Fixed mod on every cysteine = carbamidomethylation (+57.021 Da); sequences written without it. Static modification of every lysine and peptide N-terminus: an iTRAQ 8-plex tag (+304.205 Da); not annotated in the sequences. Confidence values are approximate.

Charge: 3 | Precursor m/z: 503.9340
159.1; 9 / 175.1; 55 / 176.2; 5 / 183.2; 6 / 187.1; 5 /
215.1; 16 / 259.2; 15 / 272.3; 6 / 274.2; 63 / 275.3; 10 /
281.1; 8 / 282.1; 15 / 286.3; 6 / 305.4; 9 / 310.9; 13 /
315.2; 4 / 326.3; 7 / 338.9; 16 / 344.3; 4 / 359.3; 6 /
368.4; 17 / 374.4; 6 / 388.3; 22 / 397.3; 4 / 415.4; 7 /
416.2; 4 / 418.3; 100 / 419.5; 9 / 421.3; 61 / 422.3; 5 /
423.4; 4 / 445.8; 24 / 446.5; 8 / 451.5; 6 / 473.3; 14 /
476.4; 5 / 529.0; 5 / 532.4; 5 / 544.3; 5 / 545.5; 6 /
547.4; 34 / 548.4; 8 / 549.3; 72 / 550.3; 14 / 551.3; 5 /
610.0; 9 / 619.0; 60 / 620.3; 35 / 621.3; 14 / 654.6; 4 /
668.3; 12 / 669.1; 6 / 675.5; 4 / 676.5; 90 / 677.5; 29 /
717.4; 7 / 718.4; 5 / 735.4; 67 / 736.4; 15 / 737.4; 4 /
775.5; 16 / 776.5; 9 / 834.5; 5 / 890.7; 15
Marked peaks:
175.1: y1
274.2: y2
310.9: y5^2+
338.9: b3^2+
368.4: y6^2+
388.3: b4^2+
421.3: y3
422.3: y3 isotope
445.8: b5^2+
532.4: y4-NH3
547.4: b2
548.4: b2 isotope
549.3: y4
550.3: y4 isotope
610.0: b8-H2O^2+
619.0: b8^2+
620.3: y5
621.3: y5 isotope
668.3: b9^2+
676.5: b3
677.5: b3 isotope
717.4: y6-H2O
735.4: y6
736.4: y6 isotope
775.5: b4
776.5: b4 isotope
834.5: y7
Putative peptide: IEEVDAQM(+15.99)VR
Reliability: 0.99
Formula: C56[13C]7H108N17[15N]O22S
Mass error: -0.6 ppm
Backbone bonds with an ion: 8 of 9
Source protein: Cytochrome b-c1 complex subunit 1, mitochondrial (Uqcrc1, Q68FY0)
Position in protein: 433-442
Order taken from the database: I1-E2

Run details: The biological material was derived from Rattus rattus. Sample details: material: INS-1E insulinoma cells; strain: INS-1E. The enzyme used for digestion was trypsin. The mass spectrometer used was LTQ Orbitrap Velos, with CID as the fragmentation method. MS2 resolution: low (0.5 m/z tolerance).